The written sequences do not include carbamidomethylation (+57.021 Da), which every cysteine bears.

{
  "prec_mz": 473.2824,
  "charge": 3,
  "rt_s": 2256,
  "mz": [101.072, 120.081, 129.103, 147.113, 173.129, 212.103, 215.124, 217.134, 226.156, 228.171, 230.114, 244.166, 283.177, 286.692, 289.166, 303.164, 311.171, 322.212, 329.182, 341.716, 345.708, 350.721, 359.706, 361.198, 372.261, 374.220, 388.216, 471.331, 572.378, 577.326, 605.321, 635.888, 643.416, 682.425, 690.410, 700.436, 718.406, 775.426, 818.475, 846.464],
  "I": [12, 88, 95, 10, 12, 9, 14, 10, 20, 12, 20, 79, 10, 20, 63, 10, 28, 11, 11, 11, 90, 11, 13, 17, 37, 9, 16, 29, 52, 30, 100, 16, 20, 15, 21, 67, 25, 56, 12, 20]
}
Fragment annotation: 147.113 = y1 +K, 244.166 = y2 +P, 372.261 = y3 +K, 471.331 = y4 +V, 572.378 = y5 +T, 286.692 = y5^2+, 643.416 = y6 +A, 322.212 = y6^2+, 700.436 = y7 +G, 350.721 = y7^2+, 635.888 = y12^2+, 361.198 = b3 +FGR, 605.321 = b5 +PF, 303.164 = b5^2+, 718.406 = b6 +L, 359.706 = b6^2+, 775.426 = b7 +G, 388.216 = b7^2+, 846.464 = b8 +A, 129.103 = y1-H2O, 226.156 = y2-H2O, 682.425 = y7-H2O, 341.716 = y7-H2O^2+, 577.326 = a5, 690.410 = a6, 212.103 = internal GAT-H2O, 228.171 = internal VK, 230.114 = internal GAT, 329.182 = internal GATV, 120.081 = imm. F
Leading candidate: FGRPFLGATVKPK
Match confidence: 99%
Elemental formula: C68H108N18O15
Intensity explained: 78%
Backbone bonds with an ion: 10 of 12
From protein: Ribulose bisphosphate carboxylase large chain (rbcL, P24313)
Residues whose order the peaks leave open: G2-R3, P4-F5

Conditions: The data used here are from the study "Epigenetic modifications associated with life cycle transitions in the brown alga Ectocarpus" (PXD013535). Sample: Ectocarpus siliculosus. The sample: strain: Ec32; material: histones from isolated nuclei; extract: acid-extracted histones, SDS-PAGE gel band, protease digest. The peptides come from proteins digested with trypsin. Mass spectrometer Q Exactive HF-X, fragmentation HCD.